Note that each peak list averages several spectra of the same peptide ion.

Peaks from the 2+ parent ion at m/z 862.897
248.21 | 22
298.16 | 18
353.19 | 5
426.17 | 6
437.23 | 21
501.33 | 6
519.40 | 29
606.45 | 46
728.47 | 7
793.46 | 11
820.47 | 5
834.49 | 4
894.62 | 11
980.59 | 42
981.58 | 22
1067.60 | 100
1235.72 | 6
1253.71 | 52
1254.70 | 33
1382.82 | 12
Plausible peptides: {"GGGGNEWSSTWSTGLTK": "very strong, 99%"}
Mods: none | Formula: C74H109N21O27 | Share of listed intensity explained: 83% | Residues whose order the peaks leave open: G2-N5, S9-W11, T13-L15, T16-K17
Peaks accounted for: y2 = 248.21; y5-H2O = 501.33; y5 = 519.40; y6 = 606.45; b8-NH3 = 728.47; y16^2 = 834.49; y9 = 980.59; y9+i = 981.58; y10 = 1067.60; y11-H2O = 1235.72; y11 = 1253.71; y11+i = 1254.70; y12 = 1382.82

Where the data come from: Derived from Zea mays. Dissociation method: HCD. Fragment m/z values are accurate only to about 0.5.